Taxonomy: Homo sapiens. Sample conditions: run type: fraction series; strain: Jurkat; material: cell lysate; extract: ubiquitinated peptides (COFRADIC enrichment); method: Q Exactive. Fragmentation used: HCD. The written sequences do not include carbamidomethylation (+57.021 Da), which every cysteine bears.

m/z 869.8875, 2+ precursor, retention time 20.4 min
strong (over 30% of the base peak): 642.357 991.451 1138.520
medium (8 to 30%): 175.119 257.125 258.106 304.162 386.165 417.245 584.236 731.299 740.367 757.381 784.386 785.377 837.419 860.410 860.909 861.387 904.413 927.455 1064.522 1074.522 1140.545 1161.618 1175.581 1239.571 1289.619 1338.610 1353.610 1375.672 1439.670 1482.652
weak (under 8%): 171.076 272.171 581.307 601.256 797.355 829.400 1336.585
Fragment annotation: 642.357 -> y5; 991.451 -> y8; 1138.520 -> y9; 304.162 -> y2; 175.119 -> y1; 1239.571 -> y10; 1353.610 -> y11; 927.455 -> y8-CH4SO; 257.125 -> b3; 757.381 -> y6; 1074.522 -> y9-CH4SO; 1482.652 -> y12; 417.245 -> y3; 258.106 -> internal QE; 904.413 -> y7; 386.165 -> b4; 1289.619 -> y11-CH4SO; 731.299 -> b7-NH3; 584.236 -> b6-NH3; 601.256 -> b6; 1336.585 -> y11-NH3
Proposed sequence: GAQENTFSM(ox)DPQLER
Confidence in the match: firm
Matched intensity: 68%
Cleavages seen: 11 of 14
Protein: Dynamin-2 (DNM2, P50570)
Location: 637-651
Taxon: Homo sapiens
Precursor neutral mass: 1737.760 Da
Residues the ladder does not order: G1-Q3, P11-Q12